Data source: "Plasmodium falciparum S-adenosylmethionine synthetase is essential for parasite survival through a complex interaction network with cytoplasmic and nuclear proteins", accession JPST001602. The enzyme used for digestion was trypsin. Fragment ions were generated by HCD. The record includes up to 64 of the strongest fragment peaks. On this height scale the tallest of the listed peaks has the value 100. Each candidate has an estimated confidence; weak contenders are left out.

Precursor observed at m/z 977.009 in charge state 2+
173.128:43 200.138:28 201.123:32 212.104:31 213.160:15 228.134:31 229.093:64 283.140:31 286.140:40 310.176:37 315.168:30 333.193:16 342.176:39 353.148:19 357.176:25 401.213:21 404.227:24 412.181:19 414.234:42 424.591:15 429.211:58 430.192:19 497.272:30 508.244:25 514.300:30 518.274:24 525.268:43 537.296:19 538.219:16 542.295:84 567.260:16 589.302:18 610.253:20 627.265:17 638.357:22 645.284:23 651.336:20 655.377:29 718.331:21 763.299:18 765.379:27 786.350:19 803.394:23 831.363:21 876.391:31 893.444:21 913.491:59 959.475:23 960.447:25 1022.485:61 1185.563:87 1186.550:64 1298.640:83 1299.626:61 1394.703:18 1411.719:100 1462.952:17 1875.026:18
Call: SLNNILLYEQNNNIYK
Est. probability: 0.99
PTMs: none | Matched intensity: 55% | Bonds covered: 12 of 15 | Order taken from the database: S1-L2, N13-I14, Y15-K16
Annotated peaks:
173.128 43 a2
200.138 28 internal LN-CO
201.123 32 b2
212.104 31 unassigned
213.160 15 unassigned
228.134 31 internal LN
229.093 64 internal NN
283.140 31 unassigned
286.140 40 unassigned
310.176 37 y2
315.168 30 b3
333.193 16 unassigned
342.176 39 internal LNN
353.148 19 unassigned
357.176 25 unassigned
401.213 21 a4
404.227 24 unassigned
412.181 19 b4-NH3
414.234 42 unassigned
424.591 15 unassigned
429.211 58 b4
430.192 19 unassigned
497.272 30 unassigned
508.244 25 unassigned
514.300 30 a5
518.274 24 unassigned
525.268 43 b5-NH3
537.296 19 y4
538.219 16 unassigned
542.295 84 b5
567.260 16 unassigned
589.302 18 unassigned
610.253 20 unassigned
627.265 17 unassigned
638.357 22 b6-NH3
645.284 23 unassigned
651.336 20 y5
655.377 29 b6
718.331 21 unassigned
763.299 18 unassigned
765.379 27 y6
786.350 19 unassigned
803.394 23 unassigned
831.363 21 unassigned
876.391 31 unassigned
893.444 21 y7
913.491 59 unassigned
959.475 23 unassigned
960.447 25 unassigned
1022.485 61 y8
1185.563 87 y9
1186.550 64 unassigned
1298.640 83 y10
1299.626 61 unassigned
1394.703 18 y11-NH3
1411.719 100 y11
1462.952 17 unassigned
1875.026 18 unassigned